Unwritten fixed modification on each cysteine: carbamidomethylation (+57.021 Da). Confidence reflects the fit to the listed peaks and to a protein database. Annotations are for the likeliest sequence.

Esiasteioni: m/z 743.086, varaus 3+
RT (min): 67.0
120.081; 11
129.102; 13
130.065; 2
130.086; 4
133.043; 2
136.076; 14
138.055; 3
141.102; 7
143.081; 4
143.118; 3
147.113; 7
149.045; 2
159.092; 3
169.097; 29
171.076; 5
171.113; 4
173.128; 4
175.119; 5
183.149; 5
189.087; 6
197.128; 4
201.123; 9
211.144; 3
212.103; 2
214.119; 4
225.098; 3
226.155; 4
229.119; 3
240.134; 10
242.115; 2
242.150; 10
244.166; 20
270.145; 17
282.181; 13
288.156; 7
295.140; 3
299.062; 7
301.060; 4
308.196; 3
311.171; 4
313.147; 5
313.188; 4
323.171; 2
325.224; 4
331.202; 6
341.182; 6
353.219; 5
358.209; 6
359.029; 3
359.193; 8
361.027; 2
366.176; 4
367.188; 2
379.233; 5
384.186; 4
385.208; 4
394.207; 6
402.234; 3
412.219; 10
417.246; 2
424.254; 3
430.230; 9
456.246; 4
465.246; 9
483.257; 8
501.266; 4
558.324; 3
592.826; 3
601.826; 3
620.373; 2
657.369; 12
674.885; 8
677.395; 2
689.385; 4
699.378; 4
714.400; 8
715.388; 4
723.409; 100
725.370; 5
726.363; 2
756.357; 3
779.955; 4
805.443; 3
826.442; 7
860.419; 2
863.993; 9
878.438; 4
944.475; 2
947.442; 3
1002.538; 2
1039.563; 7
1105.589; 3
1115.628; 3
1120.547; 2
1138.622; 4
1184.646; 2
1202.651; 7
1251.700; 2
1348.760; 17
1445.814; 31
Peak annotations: 147.113: y1 +K; 244.166: y2 +P; 689.385: y7; 826.442: y8 +H; 1039.563: y10 +NV; 1138.622: y11 +V; 1251.700: y12 +L; 1348.760: y13 +P; 674.885: y13^2; 1445.814: y14 +P; 723.409: y14^2; 779.955: y15^2 +L; 863.993: y17^2 +PA; 189.087: b2 +ST; 288.156: b3 +V; 359.193: b4 +A; 430.230: b5 +A; 501.266: b6 +A; 129.102: y1-H2O; 130.086: y1-NH3; 226.155: y2-H2O; 313.188: y3-H2O; 714.400: y14-H2O^2; 171.076: b2-H2O; 270.145: b3-H2O; 341.182: b4-H2O; 412.219: b5-H2O; 483.257: b6-H2O; 402.234: a5; 141.102: int AP-CO; 143.081: int AA; 143.118: int VA-CO; 169.097: int AP; 171.113: int VA; 173.128: int TV-CO; 183.149: int LP-CO; 201.123: int TV; 211.144: int LP; 214.119: int VN; 240.134: int AAP; 242.150: int VAA; 282.181: int PAL; 308.196: int LPP; 311.171: int AAAP; 353.219: int APAL; 379.233: int PALP; 385.208: int SLSP; 424.254: int PLVN; 620.373: int PPLVNV
Proposed sequence: STVAAAPALPPLVNVHTGSLSPK
Assignment confidence: near certain, 99%
Modified residues: none | Formula: C100H167N27O30 | Calculated mass: 2226.2372 Da | Intensity explained: 69% | Bonds covered: 15 of 22 | Protein: Cystatin fetuin-A-type domain-containing protein (A0A8C4HHJ3) | Residues: 191-213 | Observed mass: 2226.236 Da | Order not shown by the fragments: S1-T2, P7-A8, N14-V15, T17-S21

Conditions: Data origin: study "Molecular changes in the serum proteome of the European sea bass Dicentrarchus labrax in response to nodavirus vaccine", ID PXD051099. The sample originates from Dicentrarchus labrax. The sample: material: blood serum. The digest was prepared with trypsin. Measurements were performed with Orbitrap Exploris 480 as the instrument.